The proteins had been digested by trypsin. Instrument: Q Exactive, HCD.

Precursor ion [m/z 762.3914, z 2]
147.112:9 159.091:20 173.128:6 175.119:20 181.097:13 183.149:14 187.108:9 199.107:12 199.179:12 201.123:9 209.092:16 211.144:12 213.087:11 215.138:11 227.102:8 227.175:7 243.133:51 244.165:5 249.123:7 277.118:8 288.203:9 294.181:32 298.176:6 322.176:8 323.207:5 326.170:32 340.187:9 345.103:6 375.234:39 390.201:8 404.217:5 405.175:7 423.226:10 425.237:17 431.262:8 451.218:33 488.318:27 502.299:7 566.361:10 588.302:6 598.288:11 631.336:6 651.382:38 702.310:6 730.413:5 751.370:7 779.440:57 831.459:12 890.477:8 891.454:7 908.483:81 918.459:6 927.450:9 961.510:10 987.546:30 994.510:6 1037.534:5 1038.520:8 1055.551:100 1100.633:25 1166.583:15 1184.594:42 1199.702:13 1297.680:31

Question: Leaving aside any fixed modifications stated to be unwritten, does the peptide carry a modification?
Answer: The answer is no.

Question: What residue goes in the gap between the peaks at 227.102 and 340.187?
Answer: The gap amounts to 113.085; the matching residue is leucine or isoleucine (L/I) at residue mass 113.084.

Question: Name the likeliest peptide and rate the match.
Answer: EPLEFEQYLSLR
Estimated confidence: 99%
Lower-ranked matches: none

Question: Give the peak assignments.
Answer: 173.128 (internal LS-CO), 175.119 (y1), 183.149 (internal PL-CO), 199.107 (a2), 201.123 (internal LS), 209.092 (b2-H2O), 211.144 (internal PL), 215.138 (internal LE-CO), 227.102 (b2), 243.133 (internal LE), 249.123 (internal EF-CO), 277.118 (internal EF), 288.203 (y2), 322.176 (b3-H2O), 340.187 (b3), 375.234 (y3), 390.201 (internal LEF), 405.175 (internal FEQ), 451.218 (b4-H2O), 488.318 (y4), 598.288 (b5-H2O), 651.382 (y5), 779.440 (y6), 890.477 (y7-H2O), 891.454 (y7-NH3), 908.483 (y7), 1037.534 (y8-H2O), 1038.520 (y8-NH3), 1055.551 (y8), 1166.583 (y9-H2O), 1184.594 (y9), 1297.680 (y10)